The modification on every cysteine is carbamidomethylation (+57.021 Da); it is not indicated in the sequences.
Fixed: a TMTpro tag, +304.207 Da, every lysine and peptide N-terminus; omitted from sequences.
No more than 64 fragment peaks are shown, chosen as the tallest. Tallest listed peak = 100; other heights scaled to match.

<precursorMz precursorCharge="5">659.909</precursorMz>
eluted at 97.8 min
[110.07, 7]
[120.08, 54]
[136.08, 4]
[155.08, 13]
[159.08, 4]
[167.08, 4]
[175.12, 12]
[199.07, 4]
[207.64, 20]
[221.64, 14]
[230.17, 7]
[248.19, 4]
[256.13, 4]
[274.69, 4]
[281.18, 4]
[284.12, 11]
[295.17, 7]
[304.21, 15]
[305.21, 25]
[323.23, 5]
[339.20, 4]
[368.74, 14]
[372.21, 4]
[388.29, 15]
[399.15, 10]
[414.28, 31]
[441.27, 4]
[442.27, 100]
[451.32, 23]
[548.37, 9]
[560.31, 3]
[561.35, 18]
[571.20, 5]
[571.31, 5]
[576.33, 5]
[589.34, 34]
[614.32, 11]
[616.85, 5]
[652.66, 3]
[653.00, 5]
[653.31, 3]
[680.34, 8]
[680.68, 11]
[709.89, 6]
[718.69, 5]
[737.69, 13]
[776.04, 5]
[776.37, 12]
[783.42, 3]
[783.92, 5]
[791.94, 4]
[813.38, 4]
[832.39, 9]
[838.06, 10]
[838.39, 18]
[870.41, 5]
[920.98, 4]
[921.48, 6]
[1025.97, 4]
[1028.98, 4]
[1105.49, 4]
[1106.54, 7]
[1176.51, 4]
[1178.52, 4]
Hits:
- HFPGEDGDT(ph)DEEFWIREDEKR (0.99)
Chemical formula: C129[13C]14H210N33[15N]4O50P | Cleavages seen: 10 of 20 | From protein: Chromatin remodeling regulator CECR2 (CECR2, Q9BXF3) | Residues: 538-558 | Taxon: Homo sapiens | Residues whose order the peaks leave open: P3-G4, E5-T9, F13-D18
What each peak is:
110.07 imm H
120.08 imm F
155.08 int PG
175.12 y1
221.64 b1 2+
284.12 int PGE
295.17 b2 2+
304.21 y2 2+
305.21 intact tag
368.74 y3 2+
372.21 b4 2+
399.15 int PGED
414.28 a1
442.27 b1
560.31 y6-NH3 2+
561.35 a2
571.20 int PGEDGD
571.31 y10 3+
589.34 b2
614.32 y11 3+
616.85 y7-NH3 2+
652.66 y12 3+
653.00 y12 3+ 13C
709.89 y8-NH3 2+
783.42 y9-NH3 2+
783.92 y9-NH3 2+ 13C
791.94 y9 2+
920.98 y11 2+
921.48 y11 2+ 13C

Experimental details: The sample originates from Homo sapiens. Sample conditions: material: cortical organoids. Cleavage enzyme: trypsin. The fragmentation method was HCD, and the measurements were made on Orbitrap Fusion Lumos.